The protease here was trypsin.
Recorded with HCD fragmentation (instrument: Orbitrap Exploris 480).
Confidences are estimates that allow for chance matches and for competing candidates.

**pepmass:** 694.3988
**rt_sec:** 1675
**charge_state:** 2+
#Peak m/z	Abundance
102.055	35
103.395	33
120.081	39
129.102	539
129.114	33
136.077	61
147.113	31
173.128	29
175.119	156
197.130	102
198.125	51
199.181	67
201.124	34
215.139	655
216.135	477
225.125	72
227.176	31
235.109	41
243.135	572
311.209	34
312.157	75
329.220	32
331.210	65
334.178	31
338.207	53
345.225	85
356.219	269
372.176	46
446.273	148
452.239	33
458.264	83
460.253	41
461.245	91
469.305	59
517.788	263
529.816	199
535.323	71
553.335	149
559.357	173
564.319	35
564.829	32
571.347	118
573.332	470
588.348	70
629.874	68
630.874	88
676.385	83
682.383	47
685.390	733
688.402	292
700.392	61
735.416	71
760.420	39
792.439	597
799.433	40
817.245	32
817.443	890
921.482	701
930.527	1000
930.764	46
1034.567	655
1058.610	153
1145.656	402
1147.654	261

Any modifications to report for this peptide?
No.

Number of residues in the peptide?
12 residues in total.

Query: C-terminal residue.
Arginine, written R.

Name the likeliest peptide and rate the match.
EISKLEEITGLR (high)

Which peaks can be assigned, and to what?
102.055 → a1
129.114 → imm R
173.128 → int IS-28
175.119 → y1
198.125 → int SK-18
201.124 → int IS
215.139 → a2
216.135 → int SK
225.125 → b2-18
243.135 → b2
311.209 → int ISK-18
312.157 → b3-18
329.220 → int ISK
345.225 → y3
372.176 → int LEE
446.273 → y4
458.264 → b4
529.816 → y9^2
553.335 → b5-18
559.357 → y5
571.347 → b5
573.332 → y10^2
629.874 → y11^2
682.383 → b6-18
685.390 → prec-18^2
688.402 → y6
700.392 → b6
799.433 → y7-18
817.443 → y7
930.527 → y8
1145.656 → y10
Looks chimeric with: ELIIEGFKEGVR [z=2] - y3 331.210, b3 356.219, y4 460.253, b4 469.305, y5 588.348, y6 735.416, y7 792.439, y8 921.482, y9 1034.567, y10 1147.654